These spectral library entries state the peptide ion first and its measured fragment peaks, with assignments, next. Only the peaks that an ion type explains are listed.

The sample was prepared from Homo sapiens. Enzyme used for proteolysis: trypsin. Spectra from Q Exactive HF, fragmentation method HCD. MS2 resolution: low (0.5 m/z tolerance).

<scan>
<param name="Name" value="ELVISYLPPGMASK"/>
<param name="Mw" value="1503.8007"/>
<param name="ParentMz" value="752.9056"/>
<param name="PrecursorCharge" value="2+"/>
<x>129.1 136.2 147.2 215.1 225.2 234.2 243.1 305.2 324.2 342.2 436.1 475.2 493.2 572.3 590.3 669.3 687.3 688.3 800.4 1050.4</x>
<y>6 7 2 31 6 4 38 3 6 14 3 6 6 3 21 10 100 13 10 8</y>
<assignment>"y1-H2O" "immonium Y" "y1" "a2" "b2-H2O" "y2" "b2" "y3" "b3-H2O" "b3" "y4" "y5-H2O" "y5" "y6-H2O" "y6" "y7-H2O" "y7" "y7 isotope" "y8" "y10"</assignment>
</scan>
Assignment confidence: confident, 99%

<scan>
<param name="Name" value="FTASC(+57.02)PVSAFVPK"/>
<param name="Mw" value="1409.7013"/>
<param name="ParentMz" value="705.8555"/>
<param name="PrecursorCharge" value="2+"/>
<x>129.2 147.2 221.2 231.1 244.2 249.2 302.2 320.1 343.4 389.2 490.2 549.2 648.5 844.4 1004.5 1091.5</x>
<y>30 20 58 98 100 45 36 16 28 26 18 14 15 52 21 21</y>
<assignment>"y1-H2O" "y1" "a2" "b2-H2O" "y2" "b2" "b3-H2O" "b3" "y3" "b4-H2O" "y4" "b5-H2O" "y6" "y8" "y9" "y10"</assignment>
</scan>
Assignment confidence: confident, 99%

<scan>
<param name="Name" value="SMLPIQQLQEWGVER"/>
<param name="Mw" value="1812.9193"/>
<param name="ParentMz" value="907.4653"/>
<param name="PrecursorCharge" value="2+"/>
<x>175.1 191.1 219.1 304.1 429.2 460.3 646.4 647.3 775.3 776.4 886.4 903.4 904.4 1016.5 1017.5 1127.6 1144.5 1145.5 1254.6 1272.6 1273.6 1385.7 1482.7 1483.6</x>
<y>56 91 81 26 21 58 84 28 58 30 25 76 39 100 40 32 99 52 22 96 63 31 63 53</y>
<assignment>"y1" "a2" "b2" "y2 or a3" "b4" "y4" "y5" "y5 isotope" "y6" "y6 isotope" "y7-NH3" "y7" "y7 isotope" "y8" "y8 isotope" "y9-NH3" "y9" "y9 isotope" "y10-H2O" "y10" "y10 isotope" "y11" "y12" "y12 isotope"</assignment>
</scan>
Assignment confidence: confident, 99%